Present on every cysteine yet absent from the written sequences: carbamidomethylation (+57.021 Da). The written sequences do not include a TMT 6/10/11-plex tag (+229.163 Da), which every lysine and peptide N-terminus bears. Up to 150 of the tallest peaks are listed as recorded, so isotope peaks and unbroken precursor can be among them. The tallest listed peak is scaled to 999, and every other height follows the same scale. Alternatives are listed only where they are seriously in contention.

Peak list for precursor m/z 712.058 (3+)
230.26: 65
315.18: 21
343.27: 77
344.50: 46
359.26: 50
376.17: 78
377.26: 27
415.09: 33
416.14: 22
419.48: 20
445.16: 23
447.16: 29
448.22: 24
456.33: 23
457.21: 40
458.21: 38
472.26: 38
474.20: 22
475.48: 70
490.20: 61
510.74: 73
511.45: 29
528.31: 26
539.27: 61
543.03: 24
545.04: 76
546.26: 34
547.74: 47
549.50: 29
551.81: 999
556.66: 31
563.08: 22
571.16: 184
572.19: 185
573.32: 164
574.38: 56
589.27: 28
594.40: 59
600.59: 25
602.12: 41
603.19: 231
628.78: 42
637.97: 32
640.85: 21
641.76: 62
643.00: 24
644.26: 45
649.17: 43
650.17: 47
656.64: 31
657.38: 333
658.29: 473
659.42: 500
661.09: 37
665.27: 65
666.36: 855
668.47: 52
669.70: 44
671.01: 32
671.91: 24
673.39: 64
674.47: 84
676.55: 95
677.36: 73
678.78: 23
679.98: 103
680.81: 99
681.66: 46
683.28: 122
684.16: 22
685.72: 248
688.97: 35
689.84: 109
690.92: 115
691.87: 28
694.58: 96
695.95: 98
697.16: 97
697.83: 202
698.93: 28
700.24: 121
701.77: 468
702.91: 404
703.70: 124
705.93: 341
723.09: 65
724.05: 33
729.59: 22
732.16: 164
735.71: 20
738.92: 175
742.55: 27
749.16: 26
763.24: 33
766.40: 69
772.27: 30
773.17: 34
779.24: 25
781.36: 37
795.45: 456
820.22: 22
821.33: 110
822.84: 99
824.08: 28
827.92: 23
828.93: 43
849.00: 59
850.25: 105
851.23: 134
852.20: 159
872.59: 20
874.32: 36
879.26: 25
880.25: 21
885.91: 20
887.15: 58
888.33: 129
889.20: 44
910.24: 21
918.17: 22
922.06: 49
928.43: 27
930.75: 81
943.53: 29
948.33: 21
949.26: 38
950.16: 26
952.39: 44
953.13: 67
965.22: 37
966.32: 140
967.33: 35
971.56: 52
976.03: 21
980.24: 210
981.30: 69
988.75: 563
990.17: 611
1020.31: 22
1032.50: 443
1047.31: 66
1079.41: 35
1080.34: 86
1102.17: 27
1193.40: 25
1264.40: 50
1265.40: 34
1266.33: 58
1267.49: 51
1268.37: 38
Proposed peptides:
- EMLEGQDSKLPSSVR | confident, 99%
Matched intensity: 30%
Neutral mass: 2133.152 Da
Order not fixed by the main ion series: G5-D7, S8-K9, P11-S13
Marked peaks: {"359.26": "b1", "490.20": "b2", "551.81": "y8++", "603.19": "b3", "658.29": "y6", "701.77": "y11++", "705.93": "parent-H2O+++", "732.16": "b4", "738.92": "b9++", "795.45": "b10++", "822.84": "y13++", "888.33": "y14++", "930.75": "b13++", "980.24": "b14++", "1032.50": "b7"}

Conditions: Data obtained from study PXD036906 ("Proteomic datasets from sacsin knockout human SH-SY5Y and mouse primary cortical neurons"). Source organism: Mus musculus. Protease for the digest: trypsin. Fragmentation was carried out by CID. Fragment tolerance: 0.5 m/z.